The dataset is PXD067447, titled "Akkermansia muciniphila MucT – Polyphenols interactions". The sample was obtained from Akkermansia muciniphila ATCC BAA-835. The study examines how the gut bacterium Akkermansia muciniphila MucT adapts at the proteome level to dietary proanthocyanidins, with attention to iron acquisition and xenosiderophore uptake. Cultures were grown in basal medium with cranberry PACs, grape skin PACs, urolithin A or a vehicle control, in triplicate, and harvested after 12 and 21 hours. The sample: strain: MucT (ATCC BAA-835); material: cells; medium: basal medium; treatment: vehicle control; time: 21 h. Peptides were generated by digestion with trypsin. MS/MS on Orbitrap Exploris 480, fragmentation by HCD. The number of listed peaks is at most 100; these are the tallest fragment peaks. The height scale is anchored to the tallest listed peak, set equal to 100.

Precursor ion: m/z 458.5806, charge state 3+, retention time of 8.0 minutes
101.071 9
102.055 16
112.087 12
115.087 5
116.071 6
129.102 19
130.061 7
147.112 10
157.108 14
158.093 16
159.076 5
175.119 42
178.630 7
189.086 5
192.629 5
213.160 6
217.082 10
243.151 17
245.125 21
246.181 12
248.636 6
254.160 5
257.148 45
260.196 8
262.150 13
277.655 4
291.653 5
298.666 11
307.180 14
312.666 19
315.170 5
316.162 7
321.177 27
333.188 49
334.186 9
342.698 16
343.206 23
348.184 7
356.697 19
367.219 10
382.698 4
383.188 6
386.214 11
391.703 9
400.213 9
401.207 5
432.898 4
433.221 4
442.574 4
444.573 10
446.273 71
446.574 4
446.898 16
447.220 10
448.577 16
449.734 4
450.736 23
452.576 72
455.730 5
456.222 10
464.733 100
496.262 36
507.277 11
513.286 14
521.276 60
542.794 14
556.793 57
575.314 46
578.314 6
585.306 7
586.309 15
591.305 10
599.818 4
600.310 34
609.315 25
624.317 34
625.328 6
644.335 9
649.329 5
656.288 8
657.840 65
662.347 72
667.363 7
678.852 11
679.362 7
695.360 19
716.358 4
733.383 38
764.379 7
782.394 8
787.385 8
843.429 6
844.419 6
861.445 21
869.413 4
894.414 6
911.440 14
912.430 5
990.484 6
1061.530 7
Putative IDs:
- RRAEQASELASR (0.99)
PTMs: none | Formula: C54H96N22O20 | Calculated monoisotopic mass: 1372.7171 Da | Precursor error: +2.1 ppm | Bond coverage: 11 of 11 | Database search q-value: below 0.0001 | Protein: Uncharacterized protein (Amuc_1230, B2URH0) | Location: 161-172 | Order not shown by the fragments: none
Marked peaks:
* 101.071 = imm(Q)
* 102.055 = imm(E)
* 112.087 = imm(R-NH3)
* 157.108 = b2^2
* 158.093 = y1-NH3
* 159.076 = int(AS)
* 175.119 = y1
* 189.086 = int(SE-CO)
* 192.629 = b3^2
* 217.082 = int(SE)
* 245.125 = y2-NH3
* 248.636 = b4-NH3^2
* 257.148 = b4^2
* 262.150 = y2
* 312.666 = b5-NH3^2
* 316.162 = y3-NH3
* 321.177 = b5^2
* 333.188 = y3
* 348.184 = b6-NH3^2
* 356.697 = b6^2
* 367.219 = b3-NH3
* 391.703 = b7-NH3^2
* 400.213 = b7^2
* 446.273 = y4
* 452.576 = parent-H2O^3
* 455.730 = b8-H2O^2
* 456.222 = b8-NH3^2
* 464.733 = b8^2
* 496.262 = b4-NH3
* 513.286 = b4
* 521.276 = b9^2
* 556.793 = b10^2
* 575.314 = y5
* 591.305 = b11-H2O^2
* 600.310 = b11^2
* 609.315 = y11^2
* 624.317 = b5-NH3
* 644.335 = y6-H2O
* 662.347 = y6
* 695.360 = b6-NH3
* 716.358 = y7-NH3
* 733.383 = y7
* 782.394 = b7-NH3
* 843.429 = y8-H2O
* 844.419 = y8-NH3
* 861.445 = y8
* 911.440 = b8-NH3
* 990.484 = y9
* 1061.530 = y10